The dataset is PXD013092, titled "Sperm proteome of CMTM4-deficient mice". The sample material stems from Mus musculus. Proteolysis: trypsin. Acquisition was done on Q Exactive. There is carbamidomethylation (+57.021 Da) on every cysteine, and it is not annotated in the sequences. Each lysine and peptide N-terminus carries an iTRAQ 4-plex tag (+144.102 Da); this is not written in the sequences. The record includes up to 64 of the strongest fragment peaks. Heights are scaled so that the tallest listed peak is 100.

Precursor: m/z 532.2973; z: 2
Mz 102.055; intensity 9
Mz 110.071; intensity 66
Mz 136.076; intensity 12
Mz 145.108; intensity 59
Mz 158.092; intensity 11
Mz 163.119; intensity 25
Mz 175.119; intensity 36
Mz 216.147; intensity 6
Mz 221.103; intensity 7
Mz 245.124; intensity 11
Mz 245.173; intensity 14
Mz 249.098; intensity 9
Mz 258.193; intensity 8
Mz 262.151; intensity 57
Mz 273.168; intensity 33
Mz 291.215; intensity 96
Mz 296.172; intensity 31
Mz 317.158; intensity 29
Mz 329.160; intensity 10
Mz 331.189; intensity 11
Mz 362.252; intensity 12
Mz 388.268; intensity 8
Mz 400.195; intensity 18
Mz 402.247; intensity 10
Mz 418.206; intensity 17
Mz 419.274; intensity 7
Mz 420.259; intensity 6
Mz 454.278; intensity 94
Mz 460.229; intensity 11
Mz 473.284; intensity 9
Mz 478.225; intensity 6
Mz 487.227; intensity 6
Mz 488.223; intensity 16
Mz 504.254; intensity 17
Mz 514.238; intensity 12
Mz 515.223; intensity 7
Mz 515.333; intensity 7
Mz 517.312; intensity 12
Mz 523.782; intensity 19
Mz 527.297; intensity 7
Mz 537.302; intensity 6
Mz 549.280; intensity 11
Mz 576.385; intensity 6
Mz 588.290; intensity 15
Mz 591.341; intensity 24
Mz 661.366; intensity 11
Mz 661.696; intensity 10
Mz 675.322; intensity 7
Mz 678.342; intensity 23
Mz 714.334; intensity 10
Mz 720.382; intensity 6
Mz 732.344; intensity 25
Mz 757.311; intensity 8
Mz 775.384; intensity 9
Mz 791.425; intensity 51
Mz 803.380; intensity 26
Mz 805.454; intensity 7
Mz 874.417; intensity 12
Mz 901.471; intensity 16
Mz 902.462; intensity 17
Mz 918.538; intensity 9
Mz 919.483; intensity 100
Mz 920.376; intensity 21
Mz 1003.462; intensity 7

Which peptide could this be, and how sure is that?
#1 QLSLSESR | very high

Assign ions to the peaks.
mz,ion
102.055,immonium E
145.108,intact tag
158.092,y1-17
175.119,y1
245.124,y2-17
245.173,a1
262.151,y2
273.168,b1
473.284,b3
478.225,y4
523.782,precursor-17^2+
678.342,y6
791.425,y7

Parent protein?
Peptide-N(4)-(N-acetyl-beta-glucosaminyl)asparagine amidase (Ngly1, Q9JI78), residues 419 to 426.

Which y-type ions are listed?
y1, y2, y4, y6 and y7.

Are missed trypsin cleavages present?
No, none.